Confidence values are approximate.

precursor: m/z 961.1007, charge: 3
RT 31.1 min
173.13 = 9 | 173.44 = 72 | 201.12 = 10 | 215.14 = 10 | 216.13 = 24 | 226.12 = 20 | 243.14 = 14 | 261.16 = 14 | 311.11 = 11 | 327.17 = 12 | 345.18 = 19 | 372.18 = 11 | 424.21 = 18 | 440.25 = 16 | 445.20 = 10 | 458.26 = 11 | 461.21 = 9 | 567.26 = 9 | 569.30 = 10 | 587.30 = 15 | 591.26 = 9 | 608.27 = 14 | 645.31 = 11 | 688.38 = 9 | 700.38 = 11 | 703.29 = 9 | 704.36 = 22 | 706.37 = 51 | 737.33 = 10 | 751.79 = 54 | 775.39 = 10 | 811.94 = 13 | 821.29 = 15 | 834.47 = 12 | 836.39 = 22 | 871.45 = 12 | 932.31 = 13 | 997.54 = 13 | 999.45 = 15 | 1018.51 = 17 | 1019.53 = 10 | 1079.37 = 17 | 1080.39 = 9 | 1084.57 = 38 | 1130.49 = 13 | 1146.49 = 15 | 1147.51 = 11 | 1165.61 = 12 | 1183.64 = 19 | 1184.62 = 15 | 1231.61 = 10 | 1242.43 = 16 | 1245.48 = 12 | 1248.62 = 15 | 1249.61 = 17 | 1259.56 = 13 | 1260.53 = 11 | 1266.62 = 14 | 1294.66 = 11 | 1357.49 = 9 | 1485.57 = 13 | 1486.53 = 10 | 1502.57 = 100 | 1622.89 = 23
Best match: SKELELGNFFTIPC(cam)DC(cam)C(cam)KEEYNK
Assignment confidence: 0.99
Other possibilities: none close
Formula: C124H189N31O42S3; Calculated mass: 2880.2769 Da; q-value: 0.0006; Precursor neutral mass: 2880.280 Da
Labelled peaks: 1502.57 [y11+] | 751.79 [y11++] | 216.13 [b2+] | 345.18 [b3+] | 1018.51 [b9+] | 1249.61 [b11-NH3+] | 440.25 [b4-H2O+] | 587.30 [b5+] | 1248.62 [b11-H2O+] | 261.16 [y2+] | 1266.62 [b11+] | 1485.57 [y11-NH3+] | 1165.61 [b10+] | 327.17 [b3-H2O+] | 871.45 [b8+] | 1245.48 [y9+] | 458.26 [b4+] | 700.38 [b6+] | 372.18 [int. ELE] | 1260.53 [y20-NH3++] | 569.30 [b5-H2O+]
Probable second peptide in the scan: DSNKYEVYM(ox)LPTLQVSYKPTDFVK, charge 3, m/z 961.15; its peaks: 445.20 [b4+] | 706.37 [y6+] | 834.47 [y7+] | 997.54 [y8+] | 999.45 [b8+] | 1084.57 [y9+] | 1183.64 [y10+] | 1259.56 [b10+]

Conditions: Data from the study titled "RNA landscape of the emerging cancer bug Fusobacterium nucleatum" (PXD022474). Material from Fusobacterium nucleatum subsp. nucleatum ATCC 23726 was analysed. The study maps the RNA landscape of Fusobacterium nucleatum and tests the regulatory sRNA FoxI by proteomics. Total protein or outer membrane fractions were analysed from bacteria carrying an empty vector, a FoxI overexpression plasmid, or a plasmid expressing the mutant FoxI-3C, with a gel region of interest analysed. Proteins alkylated, acetone precipitated and trypsin digested; peptides desalted and analysed by nano LC-MS/MS on an Orbitrap Fusion with PicoView ion source. Conditions of this sample: strain: ATCC 23726. Proteins were subjected to digestion with trypsin. Fragmentation was carried out by HCD, with Orbitrap Fusion as the instrument.